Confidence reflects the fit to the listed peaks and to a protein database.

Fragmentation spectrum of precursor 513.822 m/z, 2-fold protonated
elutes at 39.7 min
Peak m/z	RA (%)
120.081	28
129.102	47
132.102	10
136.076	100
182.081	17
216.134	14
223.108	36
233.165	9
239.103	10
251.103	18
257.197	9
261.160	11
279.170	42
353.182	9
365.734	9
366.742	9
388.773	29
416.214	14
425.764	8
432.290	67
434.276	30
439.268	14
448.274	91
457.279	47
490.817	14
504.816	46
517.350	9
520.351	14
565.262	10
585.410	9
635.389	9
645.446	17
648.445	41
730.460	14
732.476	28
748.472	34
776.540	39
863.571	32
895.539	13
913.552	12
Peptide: YSKKKLFL 99%
Modified residues: none
Matched intensity: 72%
Backbone bonds with an ion: 7 of 7
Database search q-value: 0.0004
Protein match: Cholesteryl ester transfer protein (CETP, P11597)
Protein positions: 392-399
Species: Homo sapiens
Neutral mass: 1025.629 Da
Order not fixed by the main ion series: none
Peak annotations: 132.102 is y1, 279.170 is y2, 520.351 is y4, 648.445 is y5, 776.540 is y6, 388.773 is y6++, 863.571 is y7, 432.290 is y7++, 251.103 is b2, 635.389 is b5, 748.472 is b6, 895.539 is b7, 448.274 is b7++, 261.160 is y2-H2O, 730.460 is b6-H2O, 365.734 is b6-H2O++, 439.268 is b7-H2O++, 223.108 is a2, 504.816 is parent-H2O++, 216.134 is internal SK, 257.197 is internal KK, 517.350 is internal KKLF, 120.081 is imm F, 136.076 is imm Y

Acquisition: Material from Homo sapiens was analysed. Conditions of this sample: extract: HLA-I bound peptides (immunoprecipitation). The peptides were not produced by a protease digestion step. Fragmentation: HCD; instrument: Orbitrap Fusion Lumos.